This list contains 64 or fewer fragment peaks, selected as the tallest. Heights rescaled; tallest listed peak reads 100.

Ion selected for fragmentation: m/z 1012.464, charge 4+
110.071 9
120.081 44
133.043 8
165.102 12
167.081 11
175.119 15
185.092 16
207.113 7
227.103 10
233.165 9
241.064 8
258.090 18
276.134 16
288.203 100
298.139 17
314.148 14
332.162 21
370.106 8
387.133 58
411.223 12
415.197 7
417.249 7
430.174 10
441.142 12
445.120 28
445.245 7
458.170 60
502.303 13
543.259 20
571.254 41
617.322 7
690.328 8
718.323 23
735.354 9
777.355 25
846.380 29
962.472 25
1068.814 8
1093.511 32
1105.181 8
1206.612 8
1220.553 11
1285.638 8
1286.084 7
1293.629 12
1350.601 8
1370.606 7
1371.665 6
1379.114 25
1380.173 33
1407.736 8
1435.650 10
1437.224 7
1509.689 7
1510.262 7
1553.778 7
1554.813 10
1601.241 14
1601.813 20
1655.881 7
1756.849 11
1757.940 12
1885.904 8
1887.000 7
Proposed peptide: C[+57.0215]PEALFQPSFLGMESC[+57.0215]GIHETTFNSIMK[+57.0215]C[+57.0215]DVDIR
How sure: 90%
Modifications: carbamidomethylation on C1, carbamidomethylation on C16, carbamidomethylation on K28 and carbamidomethylation on C29; Molecular formula: C173H268N46O56S5; Explained intensity: 73%; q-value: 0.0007; Order taken from the database: C1-P2, P8-F10, M13-E14, S15-E20, T21-N24, S25-I26, V31-D32
Fragment matches:
110.071 9 immonium H
120.081 44 immonium F
133.043 8 a1
165.102 12 none
167.081 11 int. PS-H2O
175.119 15 y1
185.092 16 int. PS
207.113 7 none
227.103 10 int. PE
233.165 9 none
241.064 8 none
258.090 18 b2
276.134 16 int. FQ
288.203 100 y2
298.139 17 int. PEA
314.148 14 int. PSF-H2O
332.162 21 int. PSF
370.106 8 none
387.133 58 b3
411.223 12 int. PEAL
415.197 7 none
417.249 7 none
430.174 10 a4
441.142 12 none
445.120 28 none
445.245 7 int. PSFL
458.170 60 b4
502.303 13 y4
543.259 20 a5
571.254 41 b5
617.322 7 y5
690.328 8 a6
718.323 23 b6
735.354 9 none
777.355 25 y6
846.380 29 b7
962.472 25 y7
1068.814 8 none
1093.511 32 y8
1105.181 8 none
1206.612 8 none
1220.553 11 y20 2+
1285.638 8 none
1286.084 7 none
1293.629 12 y10
1350.601 8 y22 2+
1370.606 7 y23-NH3 2+
1371.665 6 none
1379.114 25 y23 2+
1380.173 33 none
1407.736 8 none
1435.650 10 y24 2+
1437.224 7 none
1509.689 7 none
1510.262 7 none
1553.778 7 none
1554.813 10 none
1601.241 14 y27 2+
1601.813 20 none
1655.881 7 none
1756.849 11 y14
1757.940 12 none
1885.904 8 none
1887.000 7 none

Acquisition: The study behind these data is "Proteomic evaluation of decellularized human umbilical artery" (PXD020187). The origin of the sample is Homo sapiens. Recorded for this sample: material: umbilical artery; treatment: native (not decellularized). Proteins were proteolysed with trypsin. MS/MS on LTQ, fragmentation by HCD.